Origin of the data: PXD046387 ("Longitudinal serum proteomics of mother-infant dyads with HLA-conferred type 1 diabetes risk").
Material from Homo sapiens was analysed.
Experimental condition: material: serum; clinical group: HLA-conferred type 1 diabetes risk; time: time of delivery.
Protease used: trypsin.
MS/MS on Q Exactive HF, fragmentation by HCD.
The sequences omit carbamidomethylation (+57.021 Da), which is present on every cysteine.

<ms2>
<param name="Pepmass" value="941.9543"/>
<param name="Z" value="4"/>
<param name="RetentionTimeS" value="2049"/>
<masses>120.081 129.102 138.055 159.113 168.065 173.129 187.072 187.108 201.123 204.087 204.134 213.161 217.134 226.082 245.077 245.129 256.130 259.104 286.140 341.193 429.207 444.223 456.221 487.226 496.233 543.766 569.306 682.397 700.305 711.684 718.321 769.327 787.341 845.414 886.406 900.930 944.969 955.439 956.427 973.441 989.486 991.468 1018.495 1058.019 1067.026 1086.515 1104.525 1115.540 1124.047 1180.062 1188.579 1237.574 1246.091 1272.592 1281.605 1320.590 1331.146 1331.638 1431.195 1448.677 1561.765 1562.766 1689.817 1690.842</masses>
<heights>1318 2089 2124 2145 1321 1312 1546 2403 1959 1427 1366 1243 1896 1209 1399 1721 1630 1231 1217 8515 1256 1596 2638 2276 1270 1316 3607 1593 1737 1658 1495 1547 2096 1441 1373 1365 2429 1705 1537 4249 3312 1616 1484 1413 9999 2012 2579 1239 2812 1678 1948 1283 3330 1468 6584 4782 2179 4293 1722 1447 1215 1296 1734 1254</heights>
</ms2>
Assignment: VSNGAGTMSVSLVADENPFAQGALKSEDCFILDHGK, probability 99%
Chemical formula: C161H254N44O56S2
Precursor error: +1.6 ppm
Intensity explained: 88%
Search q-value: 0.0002
Annotated peaks: 204.134 [y2] | 341.193 [y3] | 456.221 [y4] | 569.306 [y5] | 682.397 [y6] | 989.486 [y8] | 1320.590 [y11] | 1448.677 [y12] | 1561.765 [y13] | 1689.817 [y15] | 845.414 [y15++] | 944.969 [y17++] | 1018.495 [y18++] | 1067.026 [y19++] | 711.684 [y19+++] | 1124.047 [y20++] | 1188.579 [y21++] | 1246.091 [y22++] | 1281.605 [y23++] | 1431.195 [y26++] | 187.108 [b2] | 429.207 [b5] | 718.321 [b8] | 991.468 [b11] | 1104.525 [b12] | 1331.146 [b27++] | 129.102 [y1-H2O] | 543.766 [y9-H2O++] | 900.930 [y16-NH3++] | 1058.019 [y19-H2O++] | 1115.540 [y20-NH3++] | 1180.062 [y21-NH3++] | 1237.574 [y22-NH3++] | 1272.592 [y23-H2O++] | 700.305 [b8-H2O] | 787.341 [b9-H2O] | 886.406 [b10-H2O] | 973.441 [b11-H2O] | 1086.515 [b12-H2O] | 159.113 [a2] | 173.129 [SL-CO internal] | 187.072 [AD internal] | 201.123 [SL internal] | 213.161 [LV internal] | 217.134 [PF-CO internal] | 245.077 [DE internal] | 245.129 [PF internal] | 259.104 [SNG internal] | 286.140 [VAD internal] | 444.223 [PFAQ internal] | 120.081 [F immonium] | 1331.638 [b27++ isotope] | 1562.766 [y13 isotope]